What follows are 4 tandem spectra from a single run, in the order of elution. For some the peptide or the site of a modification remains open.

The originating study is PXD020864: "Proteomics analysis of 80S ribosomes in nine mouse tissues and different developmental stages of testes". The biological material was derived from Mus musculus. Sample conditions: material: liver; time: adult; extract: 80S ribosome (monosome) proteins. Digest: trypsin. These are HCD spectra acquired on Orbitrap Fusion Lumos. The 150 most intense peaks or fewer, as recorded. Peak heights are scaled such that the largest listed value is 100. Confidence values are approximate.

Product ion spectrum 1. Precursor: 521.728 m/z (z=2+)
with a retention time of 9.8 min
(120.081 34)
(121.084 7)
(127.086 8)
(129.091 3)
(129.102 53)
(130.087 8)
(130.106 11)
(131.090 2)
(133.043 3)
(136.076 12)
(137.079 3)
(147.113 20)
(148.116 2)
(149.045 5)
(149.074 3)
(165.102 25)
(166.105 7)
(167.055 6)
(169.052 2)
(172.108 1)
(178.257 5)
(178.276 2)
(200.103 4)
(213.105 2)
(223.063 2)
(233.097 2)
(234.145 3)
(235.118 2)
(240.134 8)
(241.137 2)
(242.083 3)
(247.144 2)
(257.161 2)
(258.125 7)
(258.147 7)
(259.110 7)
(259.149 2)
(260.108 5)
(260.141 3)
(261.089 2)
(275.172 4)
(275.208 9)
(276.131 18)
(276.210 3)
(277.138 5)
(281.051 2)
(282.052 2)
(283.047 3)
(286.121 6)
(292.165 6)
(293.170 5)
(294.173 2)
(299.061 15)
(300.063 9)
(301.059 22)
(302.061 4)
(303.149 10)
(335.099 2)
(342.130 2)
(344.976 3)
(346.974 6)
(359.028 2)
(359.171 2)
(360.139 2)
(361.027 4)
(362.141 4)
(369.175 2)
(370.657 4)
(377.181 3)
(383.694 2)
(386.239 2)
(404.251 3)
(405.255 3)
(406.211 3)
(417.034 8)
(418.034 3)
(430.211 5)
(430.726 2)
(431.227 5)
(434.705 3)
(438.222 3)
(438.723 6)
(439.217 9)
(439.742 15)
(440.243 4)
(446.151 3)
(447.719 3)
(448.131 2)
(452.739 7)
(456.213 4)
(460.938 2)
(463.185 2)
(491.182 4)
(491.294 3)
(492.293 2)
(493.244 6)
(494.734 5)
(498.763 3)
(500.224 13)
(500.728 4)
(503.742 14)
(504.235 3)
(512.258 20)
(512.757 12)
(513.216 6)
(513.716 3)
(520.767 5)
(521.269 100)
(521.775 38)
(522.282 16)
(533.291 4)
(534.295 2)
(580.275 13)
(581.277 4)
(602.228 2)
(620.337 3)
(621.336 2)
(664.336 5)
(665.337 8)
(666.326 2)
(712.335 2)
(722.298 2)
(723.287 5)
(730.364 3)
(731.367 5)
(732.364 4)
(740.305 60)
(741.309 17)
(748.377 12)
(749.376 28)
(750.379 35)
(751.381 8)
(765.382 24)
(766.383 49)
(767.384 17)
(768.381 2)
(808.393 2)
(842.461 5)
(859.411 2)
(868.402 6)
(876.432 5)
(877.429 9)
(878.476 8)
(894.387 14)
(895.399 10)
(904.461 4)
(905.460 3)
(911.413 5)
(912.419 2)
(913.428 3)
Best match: MK(+43.01)C(+57.02)SSMQK (prob. 55%); alternatively (+43.01)-MKC(+57.02)SSMQK (prob. 35%)
The site of the modification is ambiguous.
Taxon: Mus musculus
Fragment annotation, taking the likeliest candidate: y1-18 = 129.102 | y1-17 = 130.087 | y1-18 M+1 = 130.106 | y1-17 M+1 = 131.090 | imm(C(cam)) = 133.043 | y1 = 147.113 | y1 M+1 = 148.116 | y2-18 = 257.161 | y2-17 = 258.147 | y2-17 M+1 = 259.149 | y2 = 275.172 | b2-17 = 286.121 | b2 = 303.149 | y6-17^2 = 362.141 | y6^2 = 370.657 | y3 = 406.211 | b3-17 = 446.151 | y7^2 = 456.213 | b3 = 463.185 | y4 = 493.244 | parent-17^2 = 513.216 | parent-17^2 M+1 = 513.716 | y5 = 580.275 | y5 M+1 = 581.277 | y6-18 = 722.298 | y6-17 = 723.287 | y6 = 740.305 | y6 M+1 = 741.309 | y7-17 = 894.387 | y7 = 911.413 | y7 M+1 = 912.419

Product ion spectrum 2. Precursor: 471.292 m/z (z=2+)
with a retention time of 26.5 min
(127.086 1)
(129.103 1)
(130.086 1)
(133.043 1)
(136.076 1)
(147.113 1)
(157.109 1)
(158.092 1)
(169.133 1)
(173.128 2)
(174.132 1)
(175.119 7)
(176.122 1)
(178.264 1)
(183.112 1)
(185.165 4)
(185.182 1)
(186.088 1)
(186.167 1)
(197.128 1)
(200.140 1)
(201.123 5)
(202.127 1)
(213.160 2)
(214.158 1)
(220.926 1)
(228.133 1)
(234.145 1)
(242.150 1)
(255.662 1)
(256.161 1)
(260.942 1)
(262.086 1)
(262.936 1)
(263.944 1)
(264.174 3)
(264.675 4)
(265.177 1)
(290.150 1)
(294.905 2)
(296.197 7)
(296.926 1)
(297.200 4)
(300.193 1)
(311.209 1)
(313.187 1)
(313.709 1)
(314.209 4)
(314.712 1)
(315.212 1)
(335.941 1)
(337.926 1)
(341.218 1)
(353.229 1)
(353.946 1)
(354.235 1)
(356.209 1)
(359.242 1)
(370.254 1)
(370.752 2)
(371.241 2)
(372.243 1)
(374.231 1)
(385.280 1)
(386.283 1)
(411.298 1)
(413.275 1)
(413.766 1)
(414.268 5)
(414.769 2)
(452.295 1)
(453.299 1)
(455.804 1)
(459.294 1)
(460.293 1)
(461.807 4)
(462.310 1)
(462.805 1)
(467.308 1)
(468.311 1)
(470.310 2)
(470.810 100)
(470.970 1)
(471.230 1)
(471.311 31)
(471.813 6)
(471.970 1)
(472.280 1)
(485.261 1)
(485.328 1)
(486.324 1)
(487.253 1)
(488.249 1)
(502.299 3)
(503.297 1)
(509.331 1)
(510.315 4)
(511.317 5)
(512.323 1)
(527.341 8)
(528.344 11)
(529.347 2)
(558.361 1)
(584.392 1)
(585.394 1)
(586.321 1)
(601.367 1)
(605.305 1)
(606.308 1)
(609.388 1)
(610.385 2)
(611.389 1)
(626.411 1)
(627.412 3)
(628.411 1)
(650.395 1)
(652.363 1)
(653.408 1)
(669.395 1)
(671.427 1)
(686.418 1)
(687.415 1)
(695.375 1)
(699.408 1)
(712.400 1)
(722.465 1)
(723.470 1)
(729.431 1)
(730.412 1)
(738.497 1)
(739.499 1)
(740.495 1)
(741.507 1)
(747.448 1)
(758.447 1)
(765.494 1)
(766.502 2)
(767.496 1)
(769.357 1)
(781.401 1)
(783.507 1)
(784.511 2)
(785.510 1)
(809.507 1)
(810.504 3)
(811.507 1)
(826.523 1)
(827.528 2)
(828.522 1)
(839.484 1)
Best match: VIQVPSK(+43.01)K (prob. 40%)
Fragment annotation: y1-18 = 129.103 | y1-17 = 130.086 | y1 = 147.113 | a2 = 185.165 | a2 M+1 = 186.167 | b2 = 213.160 | b3 = 341.218 | y6-18^2 = 356.209 | y4 = 502.299 | y4 M+1 = 503.297 | y5 = 601.367 | y6-17 = 712.400 | y6 = 729.431

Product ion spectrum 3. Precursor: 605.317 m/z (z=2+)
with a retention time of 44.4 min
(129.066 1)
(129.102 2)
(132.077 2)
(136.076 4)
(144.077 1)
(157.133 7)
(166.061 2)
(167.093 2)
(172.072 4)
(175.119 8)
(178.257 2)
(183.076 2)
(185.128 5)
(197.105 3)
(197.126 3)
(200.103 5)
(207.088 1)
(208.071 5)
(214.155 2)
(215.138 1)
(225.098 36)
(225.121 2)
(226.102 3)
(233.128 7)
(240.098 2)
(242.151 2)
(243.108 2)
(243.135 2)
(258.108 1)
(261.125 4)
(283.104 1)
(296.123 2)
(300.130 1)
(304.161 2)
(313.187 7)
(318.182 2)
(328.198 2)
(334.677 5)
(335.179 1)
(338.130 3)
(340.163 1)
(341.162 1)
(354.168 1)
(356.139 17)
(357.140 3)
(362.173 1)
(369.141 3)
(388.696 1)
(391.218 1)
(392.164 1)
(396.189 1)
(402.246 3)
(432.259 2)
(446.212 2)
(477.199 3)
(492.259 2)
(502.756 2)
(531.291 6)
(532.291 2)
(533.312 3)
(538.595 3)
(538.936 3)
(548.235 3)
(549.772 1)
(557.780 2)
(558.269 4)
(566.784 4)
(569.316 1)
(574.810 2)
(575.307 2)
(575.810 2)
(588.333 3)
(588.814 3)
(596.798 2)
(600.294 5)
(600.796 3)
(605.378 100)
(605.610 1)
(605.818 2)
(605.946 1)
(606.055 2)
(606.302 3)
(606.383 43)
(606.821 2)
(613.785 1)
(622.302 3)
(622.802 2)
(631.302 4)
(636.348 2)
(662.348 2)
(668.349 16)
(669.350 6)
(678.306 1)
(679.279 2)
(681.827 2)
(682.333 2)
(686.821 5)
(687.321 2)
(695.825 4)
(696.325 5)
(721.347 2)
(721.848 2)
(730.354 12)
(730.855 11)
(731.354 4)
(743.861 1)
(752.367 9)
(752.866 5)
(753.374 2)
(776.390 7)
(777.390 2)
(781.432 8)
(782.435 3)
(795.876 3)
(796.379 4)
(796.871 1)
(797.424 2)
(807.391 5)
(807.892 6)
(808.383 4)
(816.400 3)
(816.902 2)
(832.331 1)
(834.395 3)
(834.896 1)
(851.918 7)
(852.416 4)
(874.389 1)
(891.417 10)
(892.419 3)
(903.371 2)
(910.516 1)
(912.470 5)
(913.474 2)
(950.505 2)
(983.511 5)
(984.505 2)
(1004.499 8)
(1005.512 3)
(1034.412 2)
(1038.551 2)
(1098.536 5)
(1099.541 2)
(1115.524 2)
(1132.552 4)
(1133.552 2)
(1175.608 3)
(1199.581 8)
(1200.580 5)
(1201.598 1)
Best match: unassigned

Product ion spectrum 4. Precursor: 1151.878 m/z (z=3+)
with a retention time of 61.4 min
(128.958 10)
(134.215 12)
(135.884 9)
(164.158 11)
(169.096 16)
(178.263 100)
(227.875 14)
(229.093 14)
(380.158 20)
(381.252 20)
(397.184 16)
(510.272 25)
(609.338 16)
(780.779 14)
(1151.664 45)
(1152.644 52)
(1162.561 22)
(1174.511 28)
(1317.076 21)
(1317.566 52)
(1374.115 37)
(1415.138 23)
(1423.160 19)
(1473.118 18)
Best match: NNPAIVVIGNN(+0.98)GQINYDHQNDGATQALASC(+57.02)QR (prob. 25%); alternatively NNPAIVVIGNNGQIN(+0.98)YDHQNDGATQALASC(+57.02)QR (prob. 10%); alternatively NNPAIVVIGNNGQINYDHQN(+0.98)DGATQALASC(+57.02)QR (prob. 10%); alternatively NNPAIVVIGN(+0.98)NGQINYDHQNDGATQALASC(+57.02)QR (prob. 5%)
The site of the modification is ambiguous.
Fragment annotation, taking the likeliest candidate: b2 = 229.093 | b4-17 = 380.158 | int(PAIV) = 381.252 | b4 = 397.184 | b5 = 510.272 | b6 = 609.338 | y11 = 1162.561 | y24^2 = 1317.076 | y26^2 = 1423.160